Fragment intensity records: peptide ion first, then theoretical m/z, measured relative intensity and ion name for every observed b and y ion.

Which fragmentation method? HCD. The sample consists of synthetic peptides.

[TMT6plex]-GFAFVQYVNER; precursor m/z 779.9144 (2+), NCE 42
175.119;80 (y1)
287.192;49 (b1)
304.162;14 (y2)
418.204;9 (y3)
434.260;49 (b2)
505.297;73 (b3)
517.273;8 (y4)
652.366;100 (b4)
680.336;8 (y5)
751.434;53 (b5)
808.395;9 (y6)
879.493;40 (b6)
907.463;6 (y7)
1042.556;10 (b7)
1054.532;6 (y8)
1125.569;7 (y9)

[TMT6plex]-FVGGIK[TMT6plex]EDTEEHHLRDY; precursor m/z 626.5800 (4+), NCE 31
182.081;8 (y1)
352.180;43 (y5^2)
377.239;13 (b1)
420.709;45 (y6^2)
453.209;15 (y3)
476.307;11 (b2)
485.230;20 (y7^2)
530.850;22 (b6^2)
566.293;56 (y4)
590.350;18 (b4)
595.371;17 (b7^2)
600.276;30 (y9^2)
600.989;25 (b12^3)
646.676;6 (b13^3)
652.884;100 (b8^2)
657.664;4 (y14^3)
703.352;80 (y5)
709.694;9 (y16^3)
767.930;62 (b10^2)
832.451;73 (b11^2)
840.411;18 (y6)
900.980;22 (b12^2)
969.454;6 (y7)

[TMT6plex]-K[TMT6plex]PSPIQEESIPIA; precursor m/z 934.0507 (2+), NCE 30
203.139;3 (y2)
300.192;38 (y3)
413.276;2 (y4)
555.358;7 (b6^2)
587.428;14 (b1)
619.879;11 (b7^2)
684.400;33 (b8^2)
727.916;100 (b9^2)
771.513;2 (b3)
784.458;32 (b10^2)
832.985;3 (b11^2)
889.527;3 (b12^2)
981.650;3 (b5)
1109.708;2 (b6)
1238.751;1 (b7)
1367.793;2 (b8)
1454.826;6 (b9)
1567.910;11 (b10)

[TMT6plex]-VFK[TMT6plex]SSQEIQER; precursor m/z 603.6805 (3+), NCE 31
175.119;51 (y1)
304.162;7 (y2)
329.239;18 (b1)
417.286;13 (b3^2)
460.802;6 (b4^2)
476.307;6 (b2)
504.318;9 (b5^2)
545.304;19 (y4)
568.347;17 (b6^2)
632.869;100 (b7^2)
667.367;9 (y9^2)
674.347;7 (y5)
689.411;43 (b8^2)
740.901;44 (y10^2)
753.440;38 (b9^2)
802.405;8 (y6)
817.961;57 (b10^2)
889.437;6 (y7)
976.469;10 (y8)

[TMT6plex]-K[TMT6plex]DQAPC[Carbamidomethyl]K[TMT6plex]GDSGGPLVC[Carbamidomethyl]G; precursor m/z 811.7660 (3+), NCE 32
236.070;100 (y2)
335.138;18 (y3)
351.731;69 (b2^2)
415.760;20 (b3^2)
451.279;29 (b4^2)
587.428;6 (b1)
702.455;20 (b2)
758.450;10 (b7^2)
830.514;6 (b3)
844.474;41 (b9^2)
887.990;8 (b10^2)
901.551;14 (b4)
916.501;16 (b11^2)
945.011;57 (b12^2)
993.538;14 (b13^2)
1050.080;55 (b14^2)
1099.614;27 (b15^2)
1532.740;2 (y13)

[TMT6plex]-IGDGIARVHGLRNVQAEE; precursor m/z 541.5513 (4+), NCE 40
148.060;63 (y1)
277.103;2 (y2)
343.254;7 (b1)
400.276;3 (b2)
456.777;11 (b7^2)
492.298;13 (b12^3)
506.311;6 (b8^2)
515.303;43 (b3)
530.313;39 (b13^3)
563.335;41 (b14^3)
572.324;12 (b4)
574.841;7 (b9^2)
603.351;6 (b10^2)
606.022;100 (b15^3)
629.701;22 (b16^3)
659.893;3 (b11^2)
672.715;27 (b17^3)
685.408;7 (b5)
756.445;5 (b6)